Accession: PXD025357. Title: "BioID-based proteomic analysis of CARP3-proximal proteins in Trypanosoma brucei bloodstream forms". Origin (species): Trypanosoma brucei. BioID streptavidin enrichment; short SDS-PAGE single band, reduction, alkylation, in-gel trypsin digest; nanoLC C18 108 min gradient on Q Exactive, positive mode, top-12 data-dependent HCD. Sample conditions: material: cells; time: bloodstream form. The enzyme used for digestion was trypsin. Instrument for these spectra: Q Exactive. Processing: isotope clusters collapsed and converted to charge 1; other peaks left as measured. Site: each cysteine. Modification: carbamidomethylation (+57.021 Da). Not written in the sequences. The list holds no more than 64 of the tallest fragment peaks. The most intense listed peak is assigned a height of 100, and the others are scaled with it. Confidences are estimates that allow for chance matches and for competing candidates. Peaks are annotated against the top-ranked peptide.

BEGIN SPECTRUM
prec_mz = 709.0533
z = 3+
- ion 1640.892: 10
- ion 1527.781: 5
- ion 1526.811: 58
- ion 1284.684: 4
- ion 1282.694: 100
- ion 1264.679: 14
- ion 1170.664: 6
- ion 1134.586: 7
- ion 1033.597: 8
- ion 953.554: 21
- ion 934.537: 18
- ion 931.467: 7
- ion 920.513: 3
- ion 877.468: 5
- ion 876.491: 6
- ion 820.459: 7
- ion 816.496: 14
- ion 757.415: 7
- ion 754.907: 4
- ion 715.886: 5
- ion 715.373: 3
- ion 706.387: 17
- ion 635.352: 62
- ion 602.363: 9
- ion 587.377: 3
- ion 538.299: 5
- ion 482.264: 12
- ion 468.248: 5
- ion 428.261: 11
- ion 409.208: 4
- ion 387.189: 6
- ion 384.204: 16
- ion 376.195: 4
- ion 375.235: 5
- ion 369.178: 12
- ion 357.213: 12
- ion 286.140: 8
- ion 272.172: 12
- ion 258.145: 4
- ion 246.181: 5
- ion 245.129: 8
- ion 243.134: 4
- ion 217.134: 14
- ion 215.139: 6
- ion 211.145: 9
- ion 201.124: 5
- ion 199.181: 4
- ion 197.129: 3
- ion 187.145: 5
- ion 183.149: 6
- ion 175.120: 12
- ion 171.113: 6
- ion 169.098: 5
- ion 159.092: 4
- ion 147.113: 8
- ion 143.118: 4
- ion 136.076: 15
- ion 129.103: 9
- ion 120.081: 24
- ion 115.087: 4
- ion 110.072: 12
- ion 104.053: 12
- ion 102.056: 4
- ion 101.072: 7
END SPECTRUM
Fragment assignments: 175.120 y1 +R; 376.195 y3 +SN; 602.363 y5 +LL; 816.496 y7 +TI; 953.554 y8 +H; 1282.694 y11 +PTM; 1526.811 y13 +PF; 820.459 y14++ +L; 1264.679 y11-H2O; 706.387 y12-H2O++; 754.907 y13-H2O++; 468.248 b5-H2O; 143.118 internal GL-CO; 171.113 internal GL; 183.149 internal LP-CO; 187.145 internal LT-CO; 197.129 internal LT-H2O; 201.124 internal LS; 211.145 internal LP; 215.139 internal LT; 217.134 internal PF-CO; 245.129 internal PF; 286.140 internal N[Deamidated]GL; 387.189 internal N[Deamidated]GLT; 104.053 imm. M; 110.072 imm. H; 120.081 imm. F
Peptide: VN[Deamidated]GLTLPFPTMHTILLSNR (0.95)
Elemental formula: C96H157N25O27S
Precursor error: -1.0 ppm
Bonds covered: 8 of 18
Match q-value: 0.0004
From protein: SET domain-containing protein (Tb09.211.1620, Q38DZ4)
Protein's organism: Trypanosoma brucei
Neutral mass: 2124.138 Da
Stretches of unproven order: V1-T5, P7-F8, P9-M11, T13-I14, S17-N18